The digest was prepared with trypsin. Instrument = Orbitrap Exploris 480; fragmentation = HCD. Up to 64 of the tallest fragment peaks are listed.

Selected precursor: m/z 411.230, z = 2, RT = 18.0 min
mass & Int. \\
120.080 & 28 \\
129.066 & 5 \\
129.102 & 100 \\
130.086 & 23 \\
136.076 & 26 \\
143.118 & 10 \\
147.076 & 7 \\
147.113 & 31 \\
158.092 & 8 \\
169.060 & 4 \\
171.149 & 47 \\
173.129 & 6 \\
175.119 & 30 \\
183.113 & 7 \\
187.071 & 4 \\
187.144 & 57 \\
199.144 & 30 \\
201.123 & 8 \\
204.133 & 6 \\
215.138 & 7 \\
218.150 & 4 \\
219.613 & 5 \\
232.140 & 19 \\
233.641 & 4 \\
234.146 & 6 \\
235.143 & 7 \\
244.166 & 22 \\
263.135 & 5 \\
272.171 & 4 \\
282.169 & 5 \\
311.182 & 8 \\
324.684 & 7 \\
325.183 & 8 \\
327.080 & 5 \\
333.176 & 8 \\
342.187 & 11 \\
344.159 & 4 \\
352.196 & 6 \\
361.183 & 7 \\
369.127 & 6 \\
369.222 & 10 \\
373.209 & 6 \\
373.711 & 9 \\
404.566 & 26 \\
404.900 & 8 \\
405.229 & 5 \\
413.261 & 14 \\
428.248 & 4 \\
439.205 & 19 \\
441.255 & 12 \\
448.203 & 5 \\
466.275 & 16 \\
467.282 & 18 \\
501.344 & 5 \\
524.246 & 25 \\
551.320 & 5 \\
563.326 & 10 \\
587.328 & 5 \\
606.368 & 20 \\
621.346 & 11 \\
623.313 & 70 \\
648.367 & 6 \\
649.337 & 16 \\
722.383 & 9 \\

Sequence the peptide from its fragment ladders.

The uncharged mass of the precursor at m/z 411.230 (2+) is 820.445 Da.

Beginning at water plus a proton (19.018), read the y ions from the C-terminus:
y1 175.119: +156.101 = R
y2 232.140: +57.021 = G
y3 361.183: +129.043 = E
y4 524.246: +163.063 = Y
y5 623.313: +99.067 = V
y6 722.383: +99.070 = V
From the final y ion to the whole peptide (MH+): 99.07 = V

The assignment is VVVYEGR, and calculation gives its mass as 820.444 Da.

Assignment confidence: 0.99
Marked peaks:
ion	m/z
y1	175.119
y2	232.140
y3	361.183
y4	524.246
y5	623.313
y6	722.383
b2	199.144
y1-NH3	158.092
y3-NH3	344.159
a2	171.149
imm Y	136.076